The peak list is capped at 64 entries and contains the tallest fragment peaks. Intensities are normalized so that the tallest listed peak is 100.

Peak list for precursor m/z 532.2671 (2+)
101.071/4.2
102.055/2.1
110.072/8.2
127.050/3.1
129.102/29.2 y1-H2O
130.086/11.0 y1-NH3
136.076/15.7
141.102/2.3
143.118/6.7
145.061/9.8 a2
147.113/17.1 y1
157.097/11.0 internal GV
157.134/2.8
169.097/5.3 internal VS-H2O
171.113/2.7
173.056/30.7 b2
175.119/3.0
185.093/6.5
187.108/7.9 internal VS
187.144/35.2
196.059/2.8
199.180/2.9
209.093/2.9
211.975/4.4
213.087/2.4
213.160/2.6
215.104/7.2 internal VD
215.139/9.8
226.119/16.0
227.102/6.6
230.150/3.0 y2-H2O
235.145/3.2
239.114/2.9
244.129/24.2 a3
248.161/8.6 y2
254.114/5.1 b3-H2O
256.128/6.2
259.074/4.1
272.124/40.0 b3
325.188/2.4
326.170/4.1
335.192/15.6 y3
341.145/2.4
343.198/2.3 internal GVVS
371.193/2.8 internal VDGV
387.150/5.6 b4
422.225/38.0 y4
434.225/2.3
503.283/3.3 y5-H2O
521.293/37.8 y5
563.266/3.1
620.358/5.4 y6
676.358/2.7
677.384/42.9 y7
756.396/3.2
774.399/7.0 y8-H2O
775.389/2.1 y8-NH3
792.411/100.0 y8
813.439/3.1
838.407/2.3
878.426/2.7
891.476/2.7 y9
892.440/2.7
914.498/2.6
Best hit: DGVDGVVSSTK, high, 99%
Calculated mass: 1062.5193 Da
Mass error: +0.3 ppm
Order not fixed by the main ion series: D1-G2

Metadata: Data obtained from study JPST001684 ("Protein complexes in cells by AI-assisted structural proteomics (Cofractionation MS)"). The sample derives from Bacillus subtilis subsp. subtilis str. 168. Sample conditions: strain: 168. The digestion used trypsin. The measurements were made on Q Exactive.